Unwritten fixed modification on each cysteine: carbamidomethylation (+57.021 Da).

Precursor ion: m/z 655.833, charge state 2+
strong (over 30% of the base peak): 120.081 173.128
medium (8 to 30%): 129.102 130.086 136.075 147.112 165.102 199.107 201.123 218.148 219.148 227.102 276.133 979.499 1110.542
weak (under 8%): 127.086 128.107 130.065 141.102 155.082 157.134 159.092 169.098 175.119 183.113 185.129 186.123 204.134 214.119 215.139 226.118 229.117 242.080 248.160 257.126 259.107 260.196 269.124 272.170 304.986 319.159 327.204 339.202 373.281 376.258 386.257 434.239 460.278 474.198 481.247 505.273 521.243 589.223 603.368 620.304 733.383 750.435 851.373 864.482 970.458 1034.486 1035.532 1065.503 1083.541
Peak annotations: 147.112 (y1) | 260.196 (y2) | 373.281 (y3) | 603.368 (y5) | 750.435 (y6) | 864.482 (y7) | 979.499 (y8) | 1110.542 (y9) | 201.123 (b2) | 129.102 (y1-18) | 130.086 (y1-17) | 481.247 (y8-18^2) | 183.113 (b2-18) | 173.128 (a2) | 474.198 (int IMDN) | 120.081 (Imm-F)
Possible sequences:
- SIMDNFTEIIK (confident, 99%)
PTMs: none; Formula: C58H95N13O19S; Explained intensity: 53%; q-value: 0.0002; Protein's organism: Mus musculus; Precursor neutral mass: 1309.651 Da; Residues whose order the peaks leave open: S1-I2, T7-E8

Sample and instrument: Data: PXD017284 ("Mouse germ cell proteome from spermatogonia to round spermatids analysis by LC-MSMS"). Sample species: Mus musculus. Recorded for this sample: material: male germ cells; fraction: fraction 3. The protease used was trypsin. The measurements used Q Exactive HF as the mass spectrometer and HCD for fragmentation.